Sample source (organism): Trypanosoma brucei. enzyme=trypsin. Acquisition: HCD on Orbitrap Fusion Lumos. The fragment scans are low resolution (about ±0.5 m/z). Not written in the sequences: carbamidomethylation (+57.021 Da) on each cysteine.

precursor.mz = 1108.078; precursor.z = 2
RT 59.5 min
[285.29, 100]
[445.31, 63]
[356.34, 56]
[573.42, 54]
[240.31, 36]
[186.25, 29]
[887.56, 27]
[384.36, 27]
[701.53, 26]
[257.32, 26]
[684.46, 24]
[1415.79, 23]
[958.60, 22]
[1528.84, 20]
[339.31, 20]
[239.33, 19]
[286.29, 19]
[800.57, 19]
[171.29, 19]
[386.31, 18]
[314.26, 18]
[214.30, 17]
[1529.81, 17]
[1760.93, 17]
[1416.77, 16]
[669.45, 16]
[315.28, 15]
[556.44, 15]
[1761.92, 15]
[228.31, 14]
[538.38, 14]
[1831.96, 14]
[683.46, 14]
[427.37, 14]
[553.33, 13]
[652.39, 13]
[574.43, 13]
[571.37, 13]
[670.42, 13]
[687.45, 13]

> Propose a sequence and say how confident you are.
VANVATMLDENVASVQKPSEI
Reliability: secure

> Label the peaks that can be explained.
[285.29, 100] [b3]
[445.31, 63] [y4]
[356.34, 56] [a4]
[573.42, 54] [y5]
[240.31, 36] [unassigned]
[186.25, 29] [unassigned]
[887.56, 27] [y8]
[384.36, 27] [b4]
[701.53, 26] [y6]
[257.32, 26] [a3]
[684.46, 24] [y6-NH3]
[1415.79, 23] [y13 or b14]
[958.60, 22] [y9]
[1528.84, 20] [y14]
[339.31, 20] [unassigned]
[239.33, 19] [unassigned]
[286.29, 19] [unassigned]
[800.57, 19] [y7 or b8]
[171.29, 19] [b2]
[386.31, 18] [unassigned]
[314.26, 18] [unassigned]
[214.30, 17] [unassigned]
[1529.81, 17] [y14+i]
[1760.93, 17] [y16]
[1416.77, 16] [unassigned]
[669.45, 16] [b7-H2O]
[315.28, 15] [unassigned]
[556.44, 15] [b6]
[1761.92, 15] [y16+i]
[228.31, 14] [unassigned]
[538.38, 14] [b6-H2O]
[1831.96, 14] [y17]
[683.46, 14] [y6-H2O]
[427.37, 14] [a5]
[553.33, 13] [unassigned]
[652.39, 13] [unassigned]
[574.43, 13] [y5+i]
[571.37, 13] [unassigned]
[670.42, 13] [unassigned]
[687.45, 13] [b7]

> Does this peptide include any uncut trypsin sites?
No.

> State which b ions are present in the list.
b2, b3, b4, b6 and b7.